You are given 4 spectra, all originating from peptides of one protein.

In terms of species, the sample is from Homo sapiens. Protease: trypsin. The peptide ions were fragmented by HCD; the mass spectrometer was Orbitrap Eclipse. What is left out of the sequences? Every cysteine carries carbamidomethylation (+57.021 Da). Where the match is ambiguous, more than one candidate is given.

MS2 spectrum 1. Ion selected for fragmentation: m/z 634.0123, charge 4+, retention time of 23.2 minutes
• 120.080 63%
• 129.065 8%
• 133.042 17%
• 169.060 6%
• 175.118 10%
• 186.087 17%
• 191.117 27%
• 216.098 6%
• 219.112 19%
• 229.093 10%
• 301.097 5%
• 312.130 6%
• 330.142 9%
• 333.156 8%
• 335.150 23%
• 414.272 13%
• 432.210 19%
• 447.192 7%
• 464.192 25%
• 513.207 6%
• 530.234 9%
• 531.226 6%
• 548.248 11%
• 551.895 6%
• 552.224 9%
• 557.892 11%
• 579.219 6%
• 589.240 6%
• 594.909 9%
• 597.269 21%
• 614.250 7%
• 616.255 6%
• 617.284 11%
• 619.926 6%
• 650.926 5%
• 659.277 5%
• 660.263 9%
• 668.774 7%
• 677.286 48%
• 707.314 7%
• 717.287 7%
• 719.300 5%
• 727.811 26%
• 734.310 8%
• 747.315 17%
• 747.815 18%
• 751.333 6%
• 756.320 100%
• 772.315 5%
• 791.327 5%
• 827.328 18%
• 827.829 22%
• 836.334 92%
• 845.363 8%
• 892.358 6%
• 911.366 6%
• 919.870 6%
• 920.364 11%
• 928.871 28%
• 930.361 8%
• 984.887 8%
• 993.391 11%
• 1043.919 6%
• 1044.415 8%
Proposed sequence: FANNTEGQCGTCTNDRKDECR (secure, 99%)
Ions assigned: 120.080 immonium F, 133.042 immonium C(cam), 175.118 y1, 186.087 int(AN), 191.117 a2, 216.098 int(NT), 219.112 b2, 229.093 int(NN), 312.130 int(NNT-H2O), 330.142 int(NNT), 333.156 b3, 335.150 y2, 432.210 y6 2+, 464.192 y3, 530.234 b5-H2O, 548.248 b5, 557.892 y13 3+, 579.219 y4, 597.269 y9 2+, 659.277 b6-H2O, 660.263 b6-NH3, 668.774 y10-NH3 2+, 677.286 b6, 707.314 y5, 717.287 b7-NH3, 719.300 y11-NH3 2+, 727.811 y11 2+, 734.310 b7, 747.315 y12-H2O 2+, 747.815 y12-H2O 2+ M+1, 756.320 y12 2+, 772.315 y19 3+, 827.328 y13-H2O 2+, 827.829 y13-NH3 2+, 836.334 y13 2+, 919.870 y15-H2O 2+, 920.364 y15-NH3 2+, 928.871 y15 2+, 984.887 y16-NH3 2+, 993.391 y16 2+, 1043.919 y17 2+, 1044.415 y17 2+ M+1

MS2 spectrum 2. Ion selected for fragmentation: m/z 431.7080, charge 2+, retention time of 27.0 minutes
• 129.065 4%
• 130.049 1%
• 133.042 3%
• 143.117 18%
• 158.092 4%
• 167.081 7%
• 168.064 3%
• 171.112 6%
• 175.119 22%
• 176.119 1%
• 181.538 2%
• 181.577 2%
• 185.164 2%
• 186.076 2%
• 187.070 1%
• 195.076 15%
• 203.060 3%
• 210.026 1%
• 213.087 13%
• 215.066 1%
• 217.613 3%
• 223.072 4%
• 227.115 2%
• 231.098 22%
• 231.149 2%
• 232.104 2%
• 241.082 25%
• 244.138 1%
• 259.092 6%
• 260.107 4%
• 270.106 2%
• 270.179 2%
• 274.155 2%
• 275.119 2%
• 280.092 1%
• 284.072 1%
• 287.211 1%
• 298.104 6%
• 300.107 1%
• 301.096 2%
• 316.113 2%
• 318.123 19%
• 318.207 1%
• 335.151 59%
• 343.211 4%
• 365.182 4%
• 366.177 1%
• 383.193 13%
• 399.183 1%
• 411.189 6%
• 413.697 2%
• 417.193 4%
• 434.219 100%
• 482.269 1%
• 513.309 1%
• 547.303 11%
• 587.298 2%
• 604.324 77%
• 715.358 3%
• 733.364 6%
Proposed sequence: EEGLVCR (secure, 99%)
Ions assigned: 133.042 immonium C(cam), 143.117 int(GL-CO), 158.092 y1-NH3, 171.112 int(GL), 175.119 y1, 187.070 int(EG), 231.098 a2, 241.082 b2-H2O, 259.092 b2, 260.107 int(VC), 274.155 y4 2+, 298.104 b3-H2O, 316.113 b3, 318.123 y2-NH3, 335.151 y2, 411.189 b4-H2O, 417.193 y3-NH3, 434.219 y3, 547.303 y4, 587.298 y5-NH3, 604.324 y5, 715.358 y6-H2O, 733.364 y6

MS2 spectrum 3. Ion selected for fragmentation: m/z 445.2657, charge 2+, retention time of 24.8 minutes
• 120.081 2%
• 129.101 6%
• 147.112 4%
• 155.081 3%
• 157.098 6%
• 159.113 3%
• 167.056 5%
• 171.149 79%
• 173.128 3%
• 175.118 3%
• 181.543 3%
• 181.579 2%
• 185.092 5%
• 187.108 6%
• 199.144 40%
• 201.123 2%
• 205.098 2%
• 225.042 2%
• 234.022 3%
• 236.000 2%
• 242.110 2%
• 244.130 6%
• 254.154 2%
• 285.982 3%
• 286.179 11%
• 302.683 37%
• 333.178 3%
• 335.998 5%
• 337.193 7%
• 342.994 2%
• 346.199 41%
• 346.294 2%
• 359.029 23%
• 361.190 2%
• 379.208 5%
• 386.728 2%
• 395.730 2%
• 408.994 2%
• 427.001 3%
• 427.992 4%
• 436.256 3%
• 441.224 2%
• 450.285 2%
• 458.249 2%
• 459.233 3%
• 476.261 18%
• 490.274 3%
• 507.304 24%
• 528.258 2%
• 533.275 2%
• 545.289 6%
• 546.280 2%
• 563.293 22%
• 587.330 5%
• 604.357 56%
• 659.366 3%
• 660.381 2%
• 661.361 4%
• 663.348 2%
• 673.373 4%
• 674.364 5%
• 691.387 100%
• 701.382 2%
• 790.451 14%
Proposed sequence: VVSPGFRK (secure, 99%)
Ions assigned: 120.081 immonium F, 129.101 y1-H2O, 147.112 y1, 155.081 int(PG), 157.098 int(SP-CO), 159.113 int(VS-CO), 171.149 a2, 185.092 int(SP), 187.108 int(VS), 199.144 b2, 205.098 int(GF), 254.154 y4 2+, 286.179 b3, 302.683 y5 2+, 337.193 y6-H2O 2+, 346.199 y6 2+, 386.728 y7-H2O 2+, 395.730 y7 2+, 436.256 p-H2O 2+, 450.285 y3, 458.249 int(PGFR), 490.274 y4-NH3, 507.304 y4, 604.357 y5, 673.373 y6-H2O, 674.364 y6-NH3, 691.387 y6, 790.451 y7

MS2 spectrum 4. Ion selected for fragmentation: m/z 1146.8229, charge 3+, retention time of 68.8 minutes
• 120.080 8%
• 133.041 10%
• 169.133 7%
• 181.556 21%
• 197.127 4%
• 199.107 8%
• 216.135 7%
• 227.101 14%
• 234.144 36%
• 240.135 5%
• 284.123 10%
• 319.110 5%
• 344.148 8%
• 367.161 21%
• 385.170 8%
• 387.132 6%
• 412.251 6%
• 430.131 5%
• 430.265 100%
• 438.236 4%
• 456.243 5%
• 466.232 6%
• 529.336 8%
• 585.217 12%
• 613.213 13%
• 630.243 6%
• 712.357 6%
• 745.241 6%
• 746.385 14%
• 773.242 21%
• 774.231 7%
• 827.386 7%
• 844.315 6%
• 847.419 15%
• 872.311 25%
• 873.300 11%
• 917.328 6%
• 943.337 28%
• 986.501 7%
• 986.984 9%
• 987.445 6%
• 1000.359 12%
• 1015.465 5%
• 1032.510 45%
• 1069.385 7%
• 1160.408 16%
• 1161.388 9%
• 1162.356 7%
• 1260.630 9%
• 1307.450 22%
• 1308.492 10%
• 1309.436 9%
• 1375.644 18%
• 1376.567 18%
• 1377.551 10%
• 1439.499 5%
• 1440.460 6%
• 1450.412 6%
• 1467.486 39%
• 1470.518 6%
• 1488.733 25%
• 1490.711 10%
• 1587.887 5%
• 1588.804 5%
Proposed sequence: ACEDHCVAGCFCPEGTVLDDIGQTGCVPVSK (secure, 99%)
Ions assigned: 120.080 immonium F, 133.041 immonium C(cam), 169.133 int(VP-CO), 197.127 int(VP), 199.107 int(PE-CO), 216.135 y2-H2O, 227.101 int(PE), 234.144 y2, 284.123 int(PEG), 385.170 int(PEGT), 387.132 int(CPE), 412.251 y4-H2O, 430.265 y4, 529.336 y5, 613.213 b5, 745.241 a6, 746.385 y7, 773.242 b6, 847.419 y8, 872.311 b7, 917.328 b16-H2O 2+, 943.337 b8, 986.501 y19 2+, 1000.359 b9, 1032.510 y10, 1160.408 b10, 1260.630 y12, 1307.450 b11, 1375.644 y13, 1439.499 a12, 1467.486 b12, 1488.733 y14

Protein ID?
Mucin-5AC (MUC5AC, P98088).